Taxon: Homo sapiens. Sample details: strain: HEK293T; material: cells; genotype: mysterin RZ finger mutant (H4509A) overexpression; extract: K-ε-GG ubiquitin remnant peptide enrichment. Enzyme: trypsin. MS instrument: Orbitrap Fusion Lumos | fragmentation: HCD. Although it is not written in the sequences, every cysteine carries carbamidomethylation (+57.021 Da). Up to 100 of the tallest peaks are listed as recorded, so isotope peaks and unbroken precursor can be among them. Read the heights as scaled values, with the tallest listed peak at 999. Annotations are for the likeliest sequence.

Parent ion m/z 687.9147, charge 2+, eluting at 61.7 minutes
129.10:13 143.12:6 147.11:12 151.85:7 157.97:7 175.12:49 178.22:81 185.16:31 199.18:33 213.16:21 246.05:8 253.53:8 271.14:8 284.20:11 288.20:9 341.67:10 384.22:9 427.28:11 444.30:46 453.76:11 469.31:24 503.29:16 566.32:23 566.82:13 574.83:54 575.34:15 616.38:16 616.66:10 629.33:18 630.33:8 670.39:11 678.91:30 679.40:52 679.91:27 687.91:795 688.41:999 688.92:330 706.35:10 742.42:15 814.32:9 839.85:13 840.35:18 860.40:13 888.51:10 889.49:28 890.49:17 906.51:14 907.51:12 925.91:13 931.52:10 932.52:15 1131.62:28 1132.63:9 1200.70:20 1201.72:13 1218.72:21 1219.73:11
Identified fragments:
175.12  y1+
199.18  a2+
427.28  y3-NH3+
444.30  y3+
453.76  y7++
469.31  b3+
503.29  IK[GG]F internal
566.32  y8-NH3++
566.82  y8-NH3++ M+1
574.83  y8++
575.34  y8++ M+1
616.38  b4+
629.33  y5-NH3+
630.33  y5-NH3+ M+1
678.91  parent-H2O++
679.40  parent-NH3++
679.91  parent-NH3++ M+1
687.91  parent++
688.41  parent++ M+1
688.92  parent++ M+2
742.42  y6-NH3+
888.51  y7-H2O+
889.49  y7-NH3+
890.49  y7-NH3+ M+1
906.51  y7+
907.51  y7+ M+1
931.52  b7+
1131.62  y8-NH3+
1132.63  y8-NH3+ M+1
1200.70  b9+
Sequence: LIK[GG]FLSDLRR (confidence 99%)
PTMs: a diglycine remnant of ubiquitin on K3
Elemental formula: C62H107N19O16
Calculated mass: 1373.8143 Da
From protein: E3 ubiquitin-protein ligase RNF213 (RNF213, Q63HN8)
Position in protein: 2429-2438
Protein's organism: Homo sapiens
Residues whose order the peaks leave open: L5-D7, L8-R9